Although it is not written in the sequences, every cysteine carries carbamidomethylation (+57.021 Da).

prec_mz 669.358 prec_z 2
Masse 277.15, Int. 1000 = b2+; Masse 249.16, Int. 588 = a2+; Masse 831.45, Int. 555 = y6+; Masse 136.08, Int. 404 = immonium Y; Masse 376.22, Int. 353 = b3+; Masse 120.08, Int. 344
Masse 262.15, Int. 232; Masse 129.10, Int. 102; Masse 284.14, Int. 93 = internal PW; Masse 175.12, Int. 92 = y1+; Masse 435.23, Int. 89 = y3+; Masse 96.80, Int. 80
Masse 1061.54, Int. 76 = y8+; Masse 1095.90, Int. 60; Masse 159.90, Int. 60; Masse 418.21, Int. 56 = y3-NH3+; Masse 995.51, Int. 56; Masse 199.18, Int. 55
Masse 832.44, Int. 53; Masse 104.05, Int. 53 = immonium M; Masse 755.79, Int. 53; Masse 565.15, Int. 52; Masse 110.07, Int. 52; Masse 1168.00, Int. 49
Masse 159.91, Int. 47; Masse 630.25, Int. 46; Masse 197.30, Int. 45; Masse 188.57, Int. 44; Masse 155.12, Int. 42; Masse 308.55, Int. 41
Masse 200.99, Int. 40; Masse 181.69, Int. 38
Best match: IYVMPWIPYR
Chance of being right: 98%
Formula: C67H96N14O13S | Theoretical neutral mass: 1336.7002 Da | Cleavages seen: 5 of 9

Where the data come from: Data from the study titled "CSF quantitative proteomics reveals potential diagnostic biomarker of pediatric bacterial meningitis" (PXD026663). organism=Homo sapiens. Conditions of this sample: material: cerebrospinal fluid. Proteolytic enzyme: trypsin. Source instrument: Q Exactive. Charge deconvolution was applied to those fragments whose charge was readable.